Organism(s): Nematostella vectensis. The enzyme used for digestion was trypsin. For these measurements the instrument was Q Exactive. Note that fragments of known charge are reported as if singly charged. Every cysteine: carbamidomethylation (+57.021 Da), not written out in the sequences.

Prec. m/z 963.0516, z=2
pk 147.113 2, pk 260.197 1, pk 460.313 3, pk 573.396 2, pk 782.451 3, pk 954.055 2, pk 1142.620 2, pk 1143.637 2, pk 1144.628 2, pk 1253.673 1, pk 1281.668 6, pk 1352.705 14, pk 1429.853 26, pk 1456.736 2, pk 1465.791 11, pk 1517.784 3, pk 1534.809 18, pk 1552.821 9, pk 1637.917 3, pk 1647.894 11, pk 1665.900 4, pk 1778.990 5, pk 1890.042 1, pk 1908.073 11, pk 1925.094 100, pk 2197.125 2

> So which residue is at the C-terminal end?
Lysine [K].

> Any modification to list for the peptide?
No, there is none to report.

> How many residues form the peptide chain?
The peptide is 17 residues long.

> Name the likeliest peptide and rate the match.
NRGEILVTFNHALSILK
Certainty: 0.99

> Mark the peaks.
147.113 y(1) | 260.197 y(2) | 460.313 y(4) | 573.396 y(5) | 782.451 b(7) | 1253.673 a(11) | 1281.668 b(11) | 1352.705 b(12) | 1465.791 b(13) | 1534.809 b(14)-H2O | 1552.821 b(14) | 1637.917 y(15)-NH3 | 1647.894 b(15)-H2O | 1665.900 b(15) | 1778.990 b(16) | 1925.094 precursor

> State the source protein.
Peptidase S9 prolyl oligopeptidase catalytic domain-containing protein (NEMVEDRAFT_v1g163628, A7RWV1), residues 299 to 315.

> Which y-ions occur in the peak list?
y1, y2, y4 and y5.

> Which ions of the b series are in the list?
b7, b11, b12, b13, b14, b15 and b16.